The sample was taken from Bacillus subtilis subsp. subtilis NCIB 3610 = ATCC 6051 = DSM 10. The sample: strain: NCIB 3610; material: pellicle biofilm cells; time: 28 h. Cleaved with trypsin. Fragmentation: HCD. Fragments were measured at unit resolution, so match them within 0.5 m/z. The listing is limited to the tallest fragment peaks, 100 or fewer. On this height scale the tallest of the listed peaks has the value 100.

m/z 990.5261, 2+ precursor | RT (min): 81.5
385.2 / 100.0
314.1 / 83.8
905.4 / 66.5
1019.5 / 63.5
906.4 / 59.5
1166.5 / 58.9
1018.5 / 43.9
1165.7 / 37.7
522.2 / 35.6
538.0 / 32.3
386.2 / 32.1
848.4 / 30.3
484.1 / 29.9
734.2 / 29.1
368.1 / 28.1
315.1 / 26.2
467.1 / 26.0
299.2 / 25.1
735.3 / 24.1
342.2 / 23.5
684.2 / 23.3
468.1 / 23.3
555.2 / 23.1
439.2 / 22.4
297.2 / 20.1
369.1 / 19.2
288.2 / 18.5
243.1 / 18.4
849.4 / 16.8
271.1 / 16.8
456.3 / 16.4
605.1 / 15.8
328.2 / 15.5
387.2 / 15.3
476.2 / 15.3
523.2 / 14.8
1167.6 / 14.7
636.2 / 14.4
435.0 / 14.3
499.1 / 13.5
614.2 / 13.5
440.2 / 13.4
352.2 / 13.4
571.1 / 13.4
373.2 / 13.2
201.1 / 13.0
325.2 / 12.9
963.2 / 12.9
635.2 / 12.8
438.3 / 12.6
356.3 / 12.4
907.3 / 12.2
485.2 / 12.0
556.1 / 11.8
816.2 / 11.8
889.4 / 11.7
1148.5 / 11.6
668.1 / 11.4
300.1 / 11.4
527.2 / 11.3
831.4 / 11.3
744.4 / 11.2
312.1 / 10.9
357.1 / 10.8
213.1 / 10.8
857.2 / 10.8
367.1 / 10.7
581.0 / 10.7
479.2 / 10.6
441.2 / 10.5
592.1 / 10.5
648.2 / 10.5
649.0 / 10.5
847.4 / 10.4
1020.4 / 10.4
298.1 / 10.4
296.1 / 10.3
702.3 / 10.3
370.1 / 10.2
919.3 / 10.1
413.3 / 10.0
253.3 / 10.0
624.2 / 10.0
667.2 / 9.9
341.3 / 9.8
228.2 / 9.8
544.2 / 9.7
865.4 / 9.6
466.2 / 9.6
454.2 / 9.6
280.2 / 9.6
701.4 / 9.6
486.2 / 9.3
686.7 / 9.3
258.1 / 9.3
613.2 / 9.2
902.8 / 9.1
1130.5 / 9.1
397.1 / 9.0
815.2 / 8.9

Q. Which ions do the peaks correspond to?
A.
288.2: y2 +LR
522.2: y4 +SF
848.4: y7 +NVI
905.4: y8 +G
1018.5: y9 +I
1165.7: y10 +F
314.1: b3 +NAQ
385.2: b4 +A
484.1: b5 +V
555.2: b6 +A
684.2: b7 +E
271.1: y2-NH3
831.4: y7-NH3
296.1: b3-H2O
367.1: b4-H2O
368.1: b4-NH3
466.2: b5-H2O
467.1: b5-NH3
667.2: b7-NH3
527.2: a6
386.2: b4 isotope
485.2: b5 isotope
523.2: y4 isotope
849.4: y7 isotope

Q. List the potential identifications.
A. NAQAVAEMFIGNVISFLR
Posterior probability: 99%
Alternative assignments: none

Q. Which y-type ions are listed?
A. y2, y4, y7, y8, y9 and y10.

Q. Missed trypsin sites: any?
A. No missed sites.

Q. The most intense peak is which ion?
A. The peak at m/z 385.2 belongs to b4, i.e. the first 4 residues (NAQA), charge 1+.